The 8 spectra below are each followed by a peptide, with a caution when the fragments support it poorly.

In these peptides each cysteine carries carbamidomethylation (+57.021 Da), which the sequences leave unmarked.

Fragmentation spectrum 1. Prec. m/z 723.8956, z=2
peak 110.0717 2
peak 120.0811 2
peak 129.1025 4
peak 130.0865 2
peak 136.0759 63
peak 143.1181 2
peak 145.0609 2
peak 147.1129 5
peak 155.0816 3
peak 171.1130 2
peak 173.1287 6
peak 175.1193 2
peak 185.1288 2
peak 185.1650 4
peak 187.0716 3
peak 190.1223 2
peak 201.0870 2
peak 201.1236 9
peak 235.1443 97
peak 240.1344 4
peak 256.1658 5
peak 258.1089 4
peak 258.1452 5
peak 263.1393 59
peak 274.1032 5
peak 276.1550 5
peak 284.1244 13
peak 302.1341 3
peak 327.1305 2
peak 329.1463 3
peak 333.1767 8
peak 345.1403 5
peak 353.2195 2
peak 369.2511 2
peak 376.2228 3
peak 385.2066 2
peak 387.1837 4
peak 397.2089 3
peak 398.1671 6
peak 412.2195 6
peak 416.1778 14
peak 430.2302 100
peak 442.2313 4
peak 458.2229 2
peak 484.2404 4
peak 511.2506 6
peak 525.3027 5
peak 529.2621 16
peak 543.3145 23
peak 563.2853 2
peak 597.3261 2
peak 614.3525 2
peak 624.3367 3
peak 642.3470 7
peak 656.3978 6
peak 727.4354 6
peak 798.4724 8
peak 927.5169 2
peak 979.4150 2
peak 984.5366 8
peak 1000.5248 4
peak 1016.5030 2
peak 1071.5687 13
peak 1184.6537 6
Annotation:
147.1129 y1 +K
276.1550 y2 +E
333.1767 y3 +G
430.2302 y4 +P
543.3145 y5 +L
656.3978 y6 +I
727.4354 y7 +A
798.4724 y8 +A
927.5169 y9 +E
984.5366 y10 +G
1071.5687 y11 +S
1184.6537 y12 +I
263.1393 b2 +YV
376.2228 b3 +I
129.1025 y1-H2O
130.0865 y1-NH3
258.1452 y2-H2O
412.2195 y4-H2O
525.3027 y5-H2O
235.1443 a2
145.0609 internal-SG
155.0816 internal-PG
173.1287 internal-IS-CO
185.1288 internal-AI
187.0716 internal-GE
201.0870 internal-EA
201.1236 internal-IS
256.1658 internal-AAI
258.1089 internal-GEA
274.1032 internal-SGE
284.1244 internal-PGE
329.1463 internal-GEAA
345.1403 internal-SGEA
369.2511 internal-AAIL
385.2066 internal-EAAI
397.2089 internal-LPGE
136.0759 Imm-Y
Match: YVISGEAAILPGEK
Conf.: confident
Not ruled out: none

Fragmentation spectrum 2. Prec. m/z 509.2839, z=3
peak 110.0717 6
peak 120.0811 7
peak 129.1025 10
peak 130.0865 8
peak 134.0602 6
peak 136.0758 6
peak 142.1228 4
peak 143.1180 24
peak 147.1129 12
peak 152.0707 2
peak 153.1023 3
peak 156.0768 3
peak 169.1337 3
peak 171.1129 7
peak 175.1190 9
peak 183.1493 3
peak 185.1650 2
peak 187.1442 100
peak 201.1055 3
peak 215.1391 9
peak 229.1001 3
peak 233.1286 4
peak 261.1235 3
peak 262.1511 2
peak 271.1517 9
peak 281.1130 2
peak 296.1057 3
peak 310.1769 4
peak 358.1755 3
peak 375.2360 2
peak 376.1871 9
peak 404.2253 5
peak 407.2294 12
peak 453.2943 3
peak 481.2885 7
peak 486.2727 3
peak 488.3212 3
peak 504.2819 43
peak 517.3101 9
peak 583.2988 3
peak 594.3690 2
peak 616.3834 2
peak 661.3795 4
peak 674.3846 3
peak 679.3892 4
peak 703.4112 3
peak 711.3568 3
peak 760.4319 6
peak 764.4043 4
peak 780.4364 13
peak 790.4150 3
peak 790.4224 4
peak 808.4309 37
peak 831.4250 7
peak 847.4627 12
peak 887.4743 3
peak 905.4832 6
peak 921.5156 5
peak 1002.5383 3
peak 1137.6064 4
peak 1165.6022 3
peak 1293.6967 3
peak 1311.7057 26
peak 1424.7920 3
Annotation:
147.1129 y1 +K
310.1769 y2 +Y
407.2294 y3 +P
504.2819 y4 +P
831.4250 y7 +PTE
1311.7057 y12
1424.7920 y13 +L
215.1391 b2 +TL
129.1025 y1-H2O
130.0865 y1-NH3
486.2727 y4-H2O
1293.6967 y12-H2O
187.1442 a2
143.1180 internal-LG-CO
171.1129 internal-LG
233.1286 internal-PY-CO
261.1235 internal-PY
271.1517 internal-GGR
358.1755 internal-PPY
136.0758 Imm-Y
Match: TLGGRPLPTEPPYK
Conf.: confident
Not ruled out: none

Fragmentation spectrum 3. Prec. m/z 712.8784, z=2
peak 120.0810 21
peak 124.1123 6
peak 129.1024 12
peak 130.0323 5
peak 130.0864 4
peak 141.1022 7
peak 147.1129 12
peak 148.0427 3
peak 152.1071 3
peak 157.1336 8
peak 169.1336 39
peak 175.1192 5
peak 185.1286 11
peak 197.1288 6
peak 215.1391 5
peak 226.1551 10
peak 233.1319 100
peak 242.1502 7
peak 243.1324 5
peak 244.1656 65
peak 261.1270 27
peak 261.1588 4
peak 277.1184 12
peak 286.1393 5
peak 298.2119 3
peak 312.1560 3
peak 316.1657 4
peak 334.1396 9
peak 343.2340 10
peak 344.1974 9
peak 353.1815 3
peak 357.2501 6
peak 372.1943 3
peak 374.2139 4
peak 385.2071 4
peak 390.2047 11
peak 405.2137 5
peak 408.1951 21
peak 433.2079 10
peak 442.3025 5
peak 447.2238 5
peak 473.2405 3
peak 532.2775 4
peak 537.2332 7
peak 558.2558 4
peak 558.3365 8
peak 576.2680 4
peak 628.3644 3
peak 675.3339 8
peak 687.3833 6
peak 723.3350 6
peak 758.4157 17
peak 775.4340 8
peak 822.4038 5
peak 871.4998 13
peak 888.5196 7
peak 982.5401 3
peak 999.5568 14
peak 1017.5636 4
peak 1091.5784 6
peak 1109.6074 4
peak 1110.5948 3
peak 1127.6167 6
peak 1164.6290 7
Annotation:
147.1129 y1 +K
244.1656 y2 +P
343.2340 y3 +V
442.3025 y4 +V
628.3644 y6 +AD
775.4340 y7 +F
888.5196 y8 +L
1017.5636 y9 +E
1164.6290 y10 +F
261.1270 b2 +M(+15.99)I
408.1951 b3 +F
537.2332 b4 +E
129.1024 y1-H2O
130.0864 y1-NH3
226.1551 y2-H2O
758.4157 y7-NH3
871.4998 y8-NH3
999.5568 y9-H2O
197.1288 b2-CH4SO
344.1974 b3-CH4SO
473.2405 b4-CH4SO
233.1319 a2
215.1391 internal-EL-CO
243.1324 internal-EL
261.1588 internal-IF
277.1184 internal-FE
286.1393 internal-ADV
334.1396 internal-FAD
372.1943 internal-IFE-H2O
385.2071 internal-ADVV
390.2047 internal-IFE
433.2079 internal-FADV
447.2238 internal-LFAD
120.0810 Imm-F
Match: M(+15.99)IFELFADVVPK
Conf.: confident
Not ruled out: none

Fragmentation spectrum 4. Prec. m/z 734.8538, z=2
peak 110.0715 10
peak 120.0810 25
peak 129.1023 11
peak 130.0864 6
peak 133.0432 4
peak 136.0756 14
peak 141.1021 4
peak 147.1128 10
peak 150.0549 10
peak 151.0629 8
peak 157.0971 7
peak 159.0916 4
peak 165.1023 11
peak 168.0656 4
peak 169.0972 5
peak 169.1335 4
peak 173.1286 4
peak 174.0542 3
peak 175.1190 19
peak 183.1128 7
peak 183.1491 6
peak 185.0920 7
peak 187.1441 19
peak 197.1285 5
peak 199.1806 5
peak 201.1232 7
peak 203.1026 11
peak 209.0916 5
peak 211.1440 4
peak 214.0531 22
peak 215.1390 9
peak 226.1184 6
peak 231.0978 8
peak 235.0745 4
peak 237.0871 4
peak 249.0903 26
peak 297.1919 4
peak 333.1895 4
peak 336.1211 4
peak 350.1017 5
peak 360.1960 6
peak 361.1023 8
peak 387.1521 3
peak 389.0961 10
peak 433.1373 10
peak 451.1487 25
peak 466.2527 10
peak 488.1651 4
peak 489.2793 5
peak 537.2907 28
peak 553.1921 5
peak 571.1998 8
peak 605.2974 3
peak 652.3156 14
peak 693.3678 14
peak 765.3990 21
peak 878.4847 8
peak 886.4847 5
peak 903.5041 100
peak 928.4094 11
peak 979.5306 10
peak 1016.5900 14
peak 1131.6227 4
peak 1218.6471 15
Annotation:
147.1128 y1 +K
231.0978 b2 +TE
129.1023 y1-H2O
130.0864 y1-NH3
203.1026 a2
120.0810 Imm-F
Match: TETEELEIEFTK
Conf.: tentative
Not ruled out: none

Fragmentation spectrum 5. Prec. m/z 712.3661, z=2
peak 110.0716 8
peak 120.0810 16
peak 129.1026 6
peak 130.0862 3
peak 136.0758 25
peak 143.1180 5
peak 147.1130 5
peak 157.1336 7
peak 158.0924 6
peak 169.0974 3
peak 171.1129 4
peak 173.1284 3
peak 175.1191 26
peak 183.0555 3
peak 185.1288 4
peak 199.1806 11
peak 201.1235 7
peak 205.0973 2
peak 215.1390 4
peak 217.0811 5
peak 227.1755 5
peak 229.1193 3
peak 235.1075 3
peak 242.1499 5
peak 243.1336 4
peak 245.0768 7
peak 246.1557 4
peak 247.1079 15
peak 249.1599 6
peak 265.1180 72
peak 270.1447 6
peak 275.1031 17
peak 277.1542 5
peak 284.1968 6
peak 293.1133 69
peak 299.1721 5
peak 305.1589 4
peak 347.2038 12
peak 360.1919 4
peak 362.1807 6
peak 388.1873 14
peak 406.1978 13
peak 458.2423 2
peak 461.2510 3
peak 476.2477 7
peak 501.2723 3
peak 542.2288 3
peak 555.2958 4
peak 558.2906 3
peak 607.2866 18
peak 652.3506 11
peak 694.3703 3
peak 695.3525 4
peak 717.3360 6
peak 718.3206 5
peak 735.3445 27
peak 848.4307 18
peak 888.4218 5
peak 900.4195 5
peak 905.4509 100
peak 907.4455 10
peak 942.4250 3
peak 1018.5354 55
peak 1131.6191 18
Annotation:
175.1191 y1 +R
246.1557 y2 +A
347.2038 y3 +T
476.2477 y4 +E
607.2866 y5 +M
735.3445 y6 +Q
848.4307 y7 +L
905.4509 y8 +G
1018.5354 y9 +L
1131.6191 y10 +L
293.1133 b2 +EY
406.1978 b3 +L
158.0924 y1-NH3
717.3360 y6-H2O
718.3206 y6-NH3
888.4218 y8-NH3
275.1031 b2-H2O
388.1873 b3-H2O
501.2723 b4-H2O
558.2906 b5-H2O
265.1180 a2
143.1180 internal-LG-CO
171.1129 internal-LG
199.1806 internal-LL-CO
227.1755 internal-LL
242.1499 internal-LQ
249.1599 internal-YL-CO
277.1542 internal-YL
284.1968 internal-LLG
299.1721 internal-GLQ
136.0758 Imm-Y
Match: EYLLGLQMETAR
Conf.: confident
Not ruled out: none

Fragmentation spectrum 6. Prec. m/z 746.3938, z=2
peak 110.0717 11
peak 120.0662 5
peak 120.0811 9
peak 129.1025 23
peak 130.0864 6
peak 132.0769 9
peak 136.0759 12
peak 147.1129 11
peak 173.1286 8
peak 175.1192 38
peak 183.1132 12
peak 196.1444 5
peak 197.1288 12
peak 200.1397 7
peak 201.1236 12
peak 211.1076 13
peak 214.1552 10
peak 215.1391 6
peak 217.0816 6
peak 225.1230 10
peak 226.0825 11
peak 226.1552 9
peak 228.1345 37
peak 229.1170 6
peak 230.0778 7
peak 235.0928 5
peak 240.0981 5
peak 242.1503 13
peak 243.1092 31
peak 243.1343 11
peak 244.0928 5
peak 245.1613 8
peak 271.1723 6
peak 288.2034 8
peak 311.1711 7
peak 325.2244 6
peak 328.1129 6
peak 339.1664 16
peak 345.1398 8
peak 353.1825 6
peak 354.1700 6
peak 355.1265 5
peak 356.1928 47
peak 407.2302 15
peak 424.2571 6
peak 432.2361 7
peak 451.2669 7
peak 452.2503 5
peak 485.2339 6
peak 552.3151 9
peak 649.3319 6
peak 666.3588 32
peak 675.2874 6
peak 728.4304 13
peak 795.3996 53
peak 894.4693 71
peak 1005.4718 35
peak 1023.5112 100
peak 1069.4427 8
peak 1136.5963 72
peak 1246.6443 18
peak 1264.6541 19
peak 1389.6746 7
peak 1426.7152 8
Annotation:
175.1192 y1 +R
288.2034 y2 +L
451.2669 y3 +Y
552.3151 y4 +T
666.3588 y5 +N
795.3996 y6 +E
894.4693 y7 +V
1023.5112 y8 +E
1136.5963 y9 +L
1264.6541 y10 +Q
228.1345 b2 +IN
356.1928 b3 +Q
649.3319 y5-NH3
1246.6443 y10-H2O
211.1076 b2-NH3
339.1664 b3-NH3
452.2503 b4-NH3
200.1397 a2
201.1236 internal-EV-CO
214.1552 internal-QL-CO
215.1391 internal-LE-CO
225.1230 internal-LE-H2O
226.0825 internal-EN-H2O
229.1170 internal-EV
242.1503 internal-QL
243.1092 internal-NQ
243.1343 internal-LE
244.0928 internal-EN
345.1398 internal-ENT
485.2339 internal-NQLE
136.0759 Imm-Y
Match: INQLEVENTYLR
Conf.: confident
Not ruled out: none

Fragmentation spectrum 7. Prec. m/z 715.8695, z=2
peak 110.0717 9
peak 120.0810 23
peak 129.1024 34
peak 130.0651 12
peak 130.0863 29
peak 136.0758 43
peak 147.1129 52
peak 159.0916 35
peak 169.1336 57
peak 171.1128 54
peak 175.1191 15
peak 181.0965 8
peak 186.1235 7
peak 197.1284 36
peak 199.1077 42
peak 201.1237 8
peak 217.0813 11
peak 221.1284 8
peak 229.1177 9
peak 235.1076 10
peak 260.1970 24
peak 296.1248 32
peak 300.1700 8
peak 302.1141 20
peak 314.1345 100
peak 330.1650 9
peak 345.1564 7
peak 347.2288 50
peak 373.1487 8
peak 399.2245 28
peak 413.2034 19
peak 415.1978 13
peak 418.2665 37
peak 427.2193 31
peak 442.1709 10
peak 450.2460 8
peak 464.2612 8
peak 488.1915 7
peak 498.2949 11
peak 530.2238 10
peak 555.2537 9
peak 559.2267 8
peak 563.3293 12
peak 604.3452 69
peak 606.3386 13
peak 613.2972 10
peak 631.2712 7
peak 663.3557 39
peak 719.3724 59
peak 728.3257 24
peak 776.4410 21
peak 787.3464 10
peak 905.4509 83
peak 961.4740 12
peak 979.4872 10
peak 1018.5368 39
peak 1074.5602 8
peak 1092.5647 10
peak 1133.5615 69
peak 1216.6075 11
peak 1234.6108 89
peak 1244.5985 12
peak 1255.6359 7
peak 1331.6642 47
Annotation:
147.1129 y1 +K
260.1970 y2 +L
347.2288 y3 +S
418.2665 y4 +A
604.3452 y5 +W
719.3724 y6 +D
905.4509 y7 +W
1018.5368 y8 +L
1133.5615 y9 +D
1234.6108 y10 +T
1331.6642 y11 +P
197.1284 b2 +VP
413.2034 b4 +TD
129.1024 y1-H2O
130.0863 y1-NH3
1216.6075 y10-H2O
169.1336 a2
171.1128 internal-PT-CO
181.0965 internal-PT-H2O
199.1077 internal-PT
201.1237 internal-SL
217.0813 internal-TD
229.1177 internal-DL
296.1248 internal-PTD-H2O
300.1700 internal-LW
302.1141 internal-WD
314.1345 internal-PTD
330.1650 internal-TDL
345.1564 internal-WAS
373.1487 internal-DWA
415.1978 internal-DLW
427.2193 internal-PTDL
488.1915 internal-WDW
530.2238 internal-DLWD
559.2267 internal-WDWA
613.2972 internal-PTDLW
728.3257 internal-PTDLWD
159.0916 Imm-W
Match: VPTDLWDWASLK
Conf.: confident
Not ruled out: none

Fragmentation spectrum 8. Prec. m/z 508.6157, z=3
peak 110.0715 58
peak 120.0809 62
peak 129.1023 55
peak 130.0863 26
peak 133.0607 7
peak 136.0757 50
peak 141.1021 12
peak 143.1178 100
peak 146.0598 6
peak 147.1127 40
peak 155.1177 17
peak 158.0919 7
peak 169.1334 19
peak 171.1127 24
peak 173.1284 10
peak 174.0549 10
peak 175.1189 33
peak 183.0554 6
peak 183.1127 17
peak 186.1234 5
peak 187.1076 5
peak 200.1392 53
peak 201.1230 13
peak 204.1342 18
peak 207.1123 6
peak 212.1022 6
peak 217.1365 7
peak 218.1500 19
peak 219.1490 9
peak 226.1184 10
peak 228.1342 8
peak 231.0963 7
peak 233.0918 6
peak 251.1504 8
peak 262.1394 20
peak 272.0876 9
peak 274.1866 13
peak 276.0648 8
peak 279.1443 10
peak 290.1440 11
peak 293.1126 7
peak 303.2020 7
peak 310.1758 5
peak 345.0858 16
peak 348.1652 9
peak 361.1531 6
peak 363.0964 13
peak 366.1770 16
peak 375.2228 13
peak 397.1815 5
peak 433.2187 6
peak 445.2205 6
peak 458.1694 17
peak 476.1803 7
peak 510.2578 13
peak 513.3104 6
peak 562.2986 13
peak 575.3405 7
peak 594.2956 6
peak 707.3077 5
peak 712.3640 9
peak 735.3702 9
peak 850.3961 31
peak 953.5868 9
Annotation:
147.1127 y1 +K
204.1342 y2 +G
303.2020 y3 +V
228.1342 b2 +NI
129.1023 y1-H2O
130.0863 y1-NH3
186.1234 y2-H2O
187.1076 y2-NH3
200.1392 a2
397.1815 internal-STAH
110.0715 Imm-H
136.0757 Imm-Y
Match: NIISTAHIYHAVGK
Conf.: fairly confident
Not ruled out: none

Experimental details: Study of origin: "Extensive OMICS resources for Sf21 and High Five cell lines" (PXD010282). Species in the dataset: Spodoptera frugiperda and Trichoplusia ni. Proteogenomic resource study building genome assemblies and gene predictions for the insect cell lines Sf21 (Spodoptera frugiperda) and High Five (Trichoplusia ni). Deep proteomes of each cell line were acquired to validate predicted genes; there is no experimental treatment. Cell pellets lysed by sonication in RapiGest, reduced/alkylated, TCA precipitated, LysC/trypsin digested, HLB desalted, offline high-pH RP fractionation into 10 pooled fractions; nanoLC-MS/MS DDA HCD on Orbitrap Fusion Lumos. The peptides result from digestion with trypsin. Charge deconvolution was applied to those fragments whose charge was readable.